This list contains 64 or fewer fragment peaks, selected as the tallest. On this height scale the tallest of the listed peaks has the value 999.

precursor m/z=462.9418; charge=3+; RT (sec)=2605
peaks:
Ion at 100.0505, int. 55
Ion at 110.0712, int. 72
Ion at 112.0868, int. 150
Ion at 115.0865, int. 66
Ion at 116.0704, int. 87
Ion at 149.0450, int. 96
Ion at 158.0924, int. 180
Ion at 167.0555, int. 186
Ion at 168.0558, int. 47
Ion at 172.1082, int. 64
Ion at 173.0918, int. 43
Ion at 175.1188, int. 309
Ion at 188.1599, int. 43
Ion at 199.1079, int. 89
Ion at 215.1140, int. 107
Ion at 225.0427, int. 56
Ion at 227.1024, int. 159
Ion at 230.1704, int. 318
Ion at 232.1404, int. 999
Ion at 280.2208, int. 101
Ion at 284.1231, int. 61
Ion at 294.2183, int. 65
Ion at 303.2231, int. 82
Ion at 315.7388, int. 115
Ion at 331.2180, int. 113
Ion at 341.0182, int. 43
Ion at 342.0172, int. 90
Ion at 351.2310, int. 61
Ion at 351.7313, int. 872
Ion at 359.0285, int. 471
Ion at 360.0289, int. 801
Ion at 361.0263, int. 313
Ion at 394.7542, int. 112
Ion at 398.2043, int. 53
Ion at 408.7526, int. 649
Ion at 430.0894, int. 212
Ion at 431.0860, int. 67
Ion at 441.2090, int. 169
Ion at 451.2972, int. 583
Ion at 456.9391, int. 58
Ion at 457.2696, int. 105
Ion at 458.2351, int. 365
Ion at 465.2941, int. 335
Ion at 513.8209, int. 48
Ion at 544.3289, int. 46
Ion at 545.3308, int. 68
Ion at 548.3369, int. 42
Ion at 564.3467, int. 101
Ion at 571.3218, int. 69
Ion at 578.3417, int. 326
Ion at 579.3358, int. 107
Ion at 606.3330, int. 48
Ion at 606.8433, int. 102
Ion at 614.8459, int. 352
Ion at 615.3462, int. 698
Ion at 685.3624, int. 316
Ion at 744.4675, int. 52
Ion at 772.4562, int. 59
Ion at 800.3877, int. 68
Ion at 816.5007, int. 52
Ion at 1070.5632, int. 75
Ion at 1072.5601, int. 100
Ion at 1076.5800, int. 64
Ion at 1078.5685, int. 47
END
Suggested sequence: [TMT6plex]-K[TMT6plex]DNIPEGR
Certainty: 99%
Modified residues: a TMT 6/10/11-plex tag on the N-terminus and a TMT 6/10/11-plex tag on K1
Elemental formula: C54[13C]8H105N15[15N]2O18
Error: +0.2 ppm
Backbone bonds with an ion: 7 of 7
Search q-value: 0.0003
Observed mass: 1385.804 Da
Stretches of unproven order: none
Fragment ions:
immonium R-NH3: 112.0868
y1-NH3: 158.0924
y1: 175.1188
int PE-CO: 199.1079
y2-NH3: 215.1140
int PE: 227.1024
tag ion: 230.1704
y2: 232.1404
int PEG: 284.1231
b1 2+: 294.2183
b2 2+: 351.7313
b3 2+: 408.7526
y4-NH3: 441.2090
precursor-H2O 3+: 456.9391
precursor-NH3 3+: 457.2696
y4: 458.2351
b4 2+: 465.2941
b5 2+: 513.8209
y5: 571.3218
b6 2+: 578.3417
y6: 685.3624
y7: 800.3877
b3: 816.5007

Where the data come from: The sample was sourced from Bos taurus. The sample: material: serum; time: 12-24 h after calving; mixed groups: retained placenta and physiologic puerperium samples plus pooled internal standard. Digestion was done with trypsin. Source instrument: Q Exactive.